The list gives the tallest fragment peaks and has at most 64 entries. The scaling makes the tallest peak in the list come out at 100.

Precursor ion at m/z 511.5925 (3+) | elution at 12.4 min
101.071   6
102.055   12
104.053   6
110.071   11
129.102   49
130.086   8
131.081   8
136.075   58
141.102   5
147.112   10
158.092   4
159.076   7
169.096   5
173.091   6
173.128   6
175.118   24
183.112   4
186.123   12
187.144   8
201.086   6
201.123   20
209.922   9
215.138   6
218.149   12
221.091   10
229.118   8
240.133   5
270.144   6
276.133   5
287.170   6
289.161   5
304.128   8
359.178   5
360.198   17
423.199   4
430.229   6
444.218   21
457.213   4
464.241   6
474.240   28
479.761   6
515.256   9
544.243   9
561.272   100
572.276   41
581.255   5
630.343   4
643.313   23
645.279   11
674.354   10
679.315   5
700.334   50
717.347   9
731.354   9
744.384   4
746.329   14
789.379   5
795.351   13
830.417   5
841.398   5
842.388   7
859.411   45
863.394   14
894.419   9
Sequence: LTK(cam)TENDLSNANR [65%]; LTKTE(cam)NDLSNANR [5%]; something unlisted [30%]
Peaks accounted for for the first candidate:
102.055: imm. E
158.092: y_1-NH3+
175.118: y_1+
187.144: a_2+
215.138: b_2+
289.161: y_2+
360.198: y_3+
457.213: y_4-NH3+
474.240: y_4+
544.243: y_5-NH3+
561.272: y_5+
630.343: b_5+
674.354: y_6+
744.384: b_6+
789.379: y_7+
841.398: b_7-H2O+
842.388: b_7-NH3+
859.411: b_7+

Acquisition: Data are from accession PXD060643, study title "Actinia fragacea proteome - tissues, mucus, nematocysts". Source species: Actinia fragacea. Experimental condition: extract: SDT buffer protein extract, trypsin digest. Digestion protease: trypsin. The peptide ions were fragmented by HCD; the mass spectrometer was Q Exactive HF.